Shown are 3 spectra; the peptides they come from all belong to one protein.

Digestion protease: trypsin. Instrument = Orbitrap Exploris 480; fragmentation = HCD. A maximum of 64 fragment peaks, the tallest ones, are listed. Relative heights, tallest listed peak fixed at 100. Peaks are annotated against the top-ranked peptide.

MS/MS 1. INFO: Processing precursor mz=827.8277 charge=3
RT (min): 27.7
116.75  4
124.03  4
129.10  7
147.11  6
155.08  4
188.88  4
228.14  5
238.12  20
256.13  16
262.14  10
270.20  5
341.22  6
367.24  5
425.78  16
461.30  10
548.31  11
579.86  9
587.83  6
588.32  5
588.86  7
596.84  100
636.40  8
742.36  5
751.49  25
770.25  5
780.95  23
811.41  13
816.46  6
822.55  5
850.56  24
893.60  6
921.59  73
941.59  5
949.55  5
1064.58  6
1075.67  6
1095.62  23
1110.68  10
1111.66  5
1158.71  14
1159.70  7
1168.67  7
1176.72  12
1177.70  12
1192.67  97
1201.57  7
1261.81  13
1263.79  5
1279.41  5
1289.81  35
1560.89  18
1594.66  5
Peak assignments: 147.11 y1, 262.14 y2, 1095.62 y9, 548.31 y9 2+, 1192.67 y10, 596.84 y10 2+, 1560.89 y14, 780.95 y14 2+, 816.46 y15 2+, 270.20 b2, 367.24 b3, 751.49 b7, 850.56 b8, 425.78 b8 2+, 921.59 b9, 461.30 b9 2+, 1075.67 b11, 1176.72 b12, 588.86 b12 2+, 1289.81 b13, 1110.68 b21 2+, 129.10 y1-H2O, 587.83 y10-H2O 2+, 588.32 y10-NH3 2+, 1158.71 b12-H2O, 1159.70 b12-NH3, 579.86 b12-H2O 2+, 636.40 b13-H2O 2+, 893.60 a9, 1261.81 a13, 155.08 int PG, 238.12 int PGT-H2O, 256.13 int PGT
Top hit: LRPALTVVAPGTLPPQIRPIEDK [99%]

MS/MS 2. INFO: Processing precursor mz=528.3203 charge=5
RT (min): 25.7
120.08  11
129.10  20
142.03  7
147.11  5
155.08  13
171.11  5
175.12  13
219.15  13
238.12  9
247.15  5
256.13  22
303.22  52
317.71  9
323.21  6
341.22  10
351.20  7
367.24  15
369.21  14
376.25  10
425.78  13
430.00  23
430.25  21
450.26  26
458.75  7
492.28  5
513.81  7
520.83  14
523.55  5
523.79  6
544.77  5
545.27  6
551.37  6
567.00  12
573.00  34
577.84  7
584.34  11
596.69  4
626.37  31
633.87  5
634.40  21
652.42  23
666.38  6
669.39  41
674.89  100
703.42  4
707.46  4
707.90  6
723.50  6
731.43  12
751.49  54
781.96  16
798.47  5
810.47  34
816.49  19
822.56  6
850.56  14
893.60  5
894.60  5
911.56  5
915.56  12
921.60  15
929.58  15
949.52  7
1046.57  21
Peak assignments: 175.12 y1, 303.22 y2, 513.81 y8 2+, 577.84 y9 2+, 626.37 y10 2+, 674.89 y11 2+, 450.26 y11 3+, 731.43 y12 2+, 781.96 y13 2+, 810.47 y14 2+, 573.00 y15 3+, 596.69 y16 3+, 367.24 b3, 551.37 b5, 652.42 b6, 751.49 b7, 376.25 b7 2+, 850.56 b8, 425.78 b8 2+, 921.60 b9, 666.38 y11-NH3 2+, 634.40 b6-H2O, 317.71 b6-H2O 2+, 723.50 a7, 822.56 a8, 893.60 a9, 155.08 int PG, 171.11 int VA, 238.12 int PGT-H2O, 256.13 int PGT, 369.21 int PGTL
Top hit: LRPALTVVAPGTLPPQIRPIEDKR [99%]

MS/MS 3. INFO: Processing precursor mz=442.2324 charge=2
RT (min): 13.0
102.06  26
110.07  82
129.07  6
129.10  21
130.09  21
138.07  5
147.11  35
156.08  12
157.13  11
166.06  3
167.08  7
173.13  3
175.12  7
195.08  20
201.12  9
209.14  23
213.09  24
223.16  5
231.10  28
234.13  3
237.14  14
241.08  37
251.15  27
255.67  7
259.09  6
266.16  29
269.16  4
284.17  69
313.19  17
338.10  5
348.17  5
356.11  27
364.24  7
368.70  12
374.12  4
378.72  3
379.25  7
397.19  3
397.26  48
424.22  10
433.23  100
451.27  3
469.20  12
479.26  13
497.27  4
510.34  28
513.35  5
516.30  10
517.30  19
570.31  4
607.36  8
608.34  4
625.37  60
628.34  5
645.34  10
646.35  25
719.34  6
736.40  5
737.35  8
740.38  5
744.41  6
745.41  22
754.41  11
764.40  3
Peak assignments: 147.11 y1, 284.17 y2, 397.26 y3, 510.34 y4, 255.67 y4 2+, 625.37 y5, 313.19 y5 2+, 754.41 y6, 259.09 b2, 374.12 b3, 737.35 b6, 129.10 y1-H2O, 130.09 y1-NH3, 266.16 y2-H2O, 607.36 y5-H2O, 608.34 y5-NH3, 736.40 y6-H2O, 368.70 y6-H2O 2+, 241.08 b2-H2O, 356.11 b3-H2O, 469.20 b4-H2O, 719.34 b6-H2O, 102.06 a1, 231.10 a2, 433.23 prec-H2O 2+, 223.16 int LH-CO, 251.15 int LH, 364.24 int LLH, 479.26 int DLLH, 110.07 Imm-H
Top hit: EEDLLHK [99%]

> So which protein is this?
Phenylacetate--CoA ligase family protein (C3Y92_07680, A0A4P6HKR7, Solidesulfovibrio carbinolicus).

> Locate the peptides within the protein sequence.
EEDLLHK (382-388), LRPALTVVAPGTLPPQIRPIEDK (395-417), LRPALTVVAPGTLPPQIRPIEDKR (395-418).

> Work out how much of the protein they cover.
Sequence coverage: 31/421 residues, 7%.